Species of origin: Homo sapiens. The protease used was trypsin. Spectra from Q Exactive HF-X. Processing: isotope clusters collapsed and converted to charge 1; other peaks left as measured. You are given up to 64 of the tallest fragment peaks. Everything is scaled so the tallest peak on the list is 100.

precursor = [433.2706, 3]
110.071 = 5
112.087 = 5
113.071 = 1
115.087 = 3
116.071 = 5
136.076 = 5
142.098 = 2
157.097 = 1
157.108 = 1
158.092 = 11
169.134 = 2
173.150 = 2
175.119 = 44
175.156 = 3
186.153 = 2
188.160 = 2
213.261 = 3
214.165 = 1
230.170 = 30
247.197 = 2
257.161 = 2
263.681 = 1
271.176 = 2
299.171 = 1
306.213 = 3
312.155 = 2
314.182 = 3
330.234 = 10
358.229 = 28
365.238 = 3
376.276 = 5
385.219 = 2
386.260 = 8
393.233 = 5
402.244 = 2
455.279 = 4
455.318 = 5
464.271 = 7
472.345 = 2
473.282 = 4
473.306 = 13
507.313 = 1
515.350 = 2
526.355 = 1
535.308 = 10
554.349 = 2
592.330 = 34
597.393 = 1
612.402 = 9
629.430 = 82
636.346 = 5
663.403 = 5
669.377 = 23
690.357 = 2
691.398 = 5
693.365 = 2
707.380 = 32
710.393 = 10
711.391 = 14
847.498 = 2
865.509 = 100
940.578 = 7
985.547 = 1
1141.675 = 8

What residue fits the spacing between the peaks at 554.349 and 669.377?
The residue mass of aspartate (D) is 115.027, which matches the gap of 115.028.

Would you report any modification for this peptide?
Yes. To be listed: a TMT 6/10/11-plex tag on the N-terminus and a TMT 6/10/11-plex tag on K6.

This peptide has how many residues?
Number of residues: 7.

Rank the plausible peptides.
(tmt)-QPVDPK(tmt)R (95%)

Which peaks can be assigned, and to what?
112.087 [imm(R-NH3)], 157.108 [y1-H2O], 158.092 [y1-NH3], 175.119 [y1], 230.170 [intact tag], 312.155 [internal PVD], 330.234 [a1], 358.229 [b1], 455.279 [b2], 515.350 [y2-NH3], 526.355 [a3], 554.349 [b3], 612.402 [y3-NH3], 629.430 [y3], 669.377 [b4], 940.578 [y6]

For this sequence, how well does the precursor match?
Theoretical m/z 433.2713; mass error -1.5 ppm.